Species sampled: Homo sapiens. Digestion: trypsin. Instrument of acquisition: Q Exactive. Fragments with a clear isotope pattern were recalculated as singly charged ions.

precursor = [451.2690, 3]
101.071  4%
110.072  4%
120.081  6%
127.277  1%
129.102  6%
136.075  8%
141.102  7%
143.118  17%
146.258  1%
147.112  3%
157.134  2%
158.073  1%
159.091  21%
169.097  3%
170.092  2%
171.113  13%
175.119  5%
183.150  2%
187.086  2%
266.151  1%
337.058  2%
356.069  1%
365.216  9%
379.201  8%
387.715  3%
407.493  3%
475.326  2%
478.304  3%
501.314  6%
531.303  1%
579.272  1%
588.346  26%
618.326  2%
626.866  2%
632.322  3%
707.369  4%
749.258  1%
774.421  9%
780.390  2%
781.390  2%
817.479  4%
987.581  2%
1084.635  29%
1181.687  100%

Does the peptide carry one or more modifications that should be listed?
The answer is no.

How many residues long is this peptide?
13 amino acid residues.

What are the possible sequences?
#1 VAPPAVLNDISKK	99%

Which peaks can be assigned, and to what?
y11 (1181.687) | y10 (1084.635) | a2 (143.118) | b2 (171.113) | b4 (365.216) | int(AP-CO) (141.102) | y1-H2O (129.102) | y7 (817.479) | y1 (147.112) | int(AP) (169.097) | int(PPAVL) (478.304) | y4 (475.326) | y9 (987.581) | y12^2 (626.866) | int(APP) (266.151)

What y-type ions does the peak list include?
y1, y4, y7, y9, y10, y11 and y12.